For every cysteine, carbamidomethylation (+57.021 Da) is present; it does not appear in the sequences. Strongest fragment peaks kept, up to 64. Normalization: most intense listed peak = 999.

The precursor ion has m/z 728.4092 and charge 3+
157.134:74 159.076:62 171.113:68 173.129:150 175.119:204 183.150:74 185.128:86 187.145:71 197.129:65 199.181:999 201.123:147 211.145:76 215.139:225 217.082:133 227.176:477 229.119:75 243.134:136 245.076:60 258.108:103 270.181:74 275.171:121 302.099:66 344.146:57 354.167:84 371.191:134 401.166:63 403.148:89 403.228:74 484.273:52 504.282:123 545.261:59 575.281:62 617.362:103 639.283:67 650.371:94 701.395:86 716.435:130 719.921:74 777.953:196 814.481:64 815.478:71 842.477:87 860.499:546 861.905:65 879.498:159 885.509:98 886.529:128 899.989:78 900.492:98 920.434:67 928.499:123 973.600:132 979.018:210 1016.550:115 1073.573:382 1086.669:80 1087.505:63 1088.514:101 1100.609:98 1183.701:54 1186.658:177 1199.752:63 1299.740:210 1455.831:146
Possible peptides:
#1 LLTGN[+0.9840]EVGVLLGHYVLTQGAK, probability 99%
Modifications: deamidation on N5
Molecular formula: C99H163N25O30
Monoisotopic mass: 2182.1998 Da
Precursor mass error: +2.7 ppm
Backbone bonds with an ion: 16 of 20
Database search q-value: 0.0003
Organism: Myxococcus xanthus
Neutral mass: 2182.206 Da
Matched peaks: 199.181 -> a2; 227.176 -> b2; 1073.573 -> y10; 215.139 -> int LT; 1299.740 -> y12; 979.018 -> y19²⁺; 777.953 -> y15²⁺; 1186.658 -> y11; 879.498 -> y8; 201.123 -> y2-NH3; 1455.831 -> y14; 217.082 -> int N[+0.9840]E-CO; 716.435 -> y7; 504.282 -> y5; 928.499 -> y18²⁺; 275.171 -> y3; 1016.550 -> y9; 617.362 -> y6; 900.492 -> y17²⁺ isotope; 650.371 -> y12²⁺; 403.148 -> int TGN[+0.9840]E; 842.477 -> y16²⁺; 899.989 -> y17²⁺; 229.119 -> int EV; 270.181 -> int GVL; 403.228 -> y4; 187.145 -> int LT-CO; 171.113 -> int LG; 302.099 -> int GN[+0.9840]E; 197.129 -> int LT-H2O; 401.166 -> int GN[+0.9840]EV; 159.076 -> int TG; 245.076 -> int N[+0.9840]E; 344.146 -> int N[+0.9840]EV

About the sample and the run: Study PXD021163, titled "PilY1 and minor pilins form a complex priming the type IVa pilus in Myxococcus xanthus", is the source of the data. The sample was prepared from Myxococcus xanthus DK 1622. The sample: strain: DK1622 derivative. Proteins were proteolysed with trypsin. The spectra were recorded on Q Exactive.